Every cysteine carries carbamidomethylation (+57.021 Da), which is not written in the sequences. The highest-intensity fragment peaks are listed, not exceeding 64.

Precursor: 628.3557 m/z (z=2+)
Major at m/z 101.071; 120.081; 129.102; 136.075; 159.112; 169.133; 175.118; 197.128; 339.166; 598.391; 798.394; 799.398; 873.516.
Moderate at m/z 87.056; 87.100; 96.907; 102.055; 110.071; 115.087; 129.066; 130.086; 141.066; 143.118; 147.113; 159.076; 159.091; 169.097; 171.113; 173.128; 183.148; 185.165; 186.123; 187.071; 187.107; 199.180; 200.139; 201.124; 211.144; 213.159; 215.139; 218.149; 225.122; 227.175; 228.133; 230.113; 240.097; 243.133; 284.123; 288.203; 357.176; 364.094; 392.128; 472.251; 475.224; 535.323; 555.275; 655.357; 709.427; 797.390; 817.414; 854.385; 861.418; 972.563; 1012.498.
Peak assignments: 147.113 y1 | 218.149 y2 | 598.391 y6 | 873.516 y8 | 535.323 y10 2+ | 187.071 b2 | 284.123 b3 | 129.102 y1-H2O | 130.086 y1-NH3 | 200.139 y2-H2O | 201.124 y2-NH3 | 709.427 y7-NH3 | 159.076 a2 | 472.251 PVFQ internal | 101.071 Imm-Q | 102.055 Imm-E | 120.081 Imm-F
Rank 1: GEPVFQPGLLAK (confidence 99%)
Monoisotopic mass: 1254.6972 Da
Error: -0.3 ppm
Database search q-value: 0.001
Precursor neutral mass: 1254.697 Da
Order taken from the database: G1-E2, F5-Q6, P7-L10

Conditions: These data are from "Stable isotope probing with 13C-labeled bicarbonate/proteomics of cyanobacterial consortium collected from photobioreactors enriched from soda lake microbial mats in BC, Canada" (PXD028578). Sample details: organism: cyanobacterial consortium (Candidatus Phormidium alkaliphilum with heterotrophic bacteria); material: cell pellet; treatment: 13C-bicarbonate (2% 13C); setting: stirred photobioreactor, 16:8 h light:dark. Proteolysis: trypsin. Spectra from Q Exactive, fragmentation method HCD.